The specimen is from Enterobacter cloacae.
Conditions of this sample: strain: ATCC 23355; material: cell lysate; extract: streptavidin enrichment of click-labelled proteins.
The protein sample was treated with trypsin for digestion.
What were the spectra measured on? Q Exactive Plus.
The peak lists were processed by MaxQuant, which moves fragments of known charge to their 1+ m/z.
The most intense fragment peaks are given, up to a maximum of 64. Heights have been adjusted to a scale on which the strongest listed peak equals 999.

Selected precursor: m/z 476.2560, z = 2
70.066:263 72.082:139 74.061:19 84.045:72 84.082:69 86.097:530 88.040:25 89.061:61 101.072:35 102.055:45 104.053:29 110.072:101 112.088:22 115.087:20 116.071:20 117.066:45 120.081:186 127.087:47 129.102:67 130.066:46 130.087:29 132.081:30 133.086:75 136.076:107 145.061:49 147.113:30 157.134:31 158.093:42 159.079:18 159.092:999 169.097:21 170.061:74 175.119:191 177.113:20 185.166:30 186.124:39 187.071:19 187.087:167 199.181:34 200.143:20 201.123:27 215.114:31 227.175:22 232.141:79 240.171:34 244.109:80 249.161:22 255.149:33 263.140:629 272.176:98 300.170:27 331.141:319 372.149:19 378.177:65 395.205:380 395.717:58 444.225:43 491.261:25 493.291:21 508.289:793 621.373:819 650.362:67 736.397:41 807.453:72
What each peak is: {"y1": 175.119, "y2": 232.141, "y3": 395.205, "y4": 508.289, "y5": 621.373, "y6": 807.453, "b2": 145.061, "b3": 331.141, "b4": 444.225, "y1-NH3": 158.093, "y2-NH3": 215.114, "y3-NH3": 378.177, "y4-NH3": 491.261, "y6-NH3²⁺": 395.717, "a2": 117.066, "int. LL-CO": 199.181, "int. LL": 227.175, "int. GW": 244.109, "int. WL-CO": 272.176, "int. WL": 300.170, "immonium L/I": 86.097, "immonium R-NH3": 112.088, "immonium Y": 136.076, "immonium W": 159.092}
Sequence: SGWLLYGR (0.99)
Modifications: none | Molecular formula: C45H66N12O11 | Theoretical neutral mass: 950.4974 Da | Mass error: +0.0 ppm | Measured neutral mass: 950.497 Da | Stretches of unproven order: S1-G2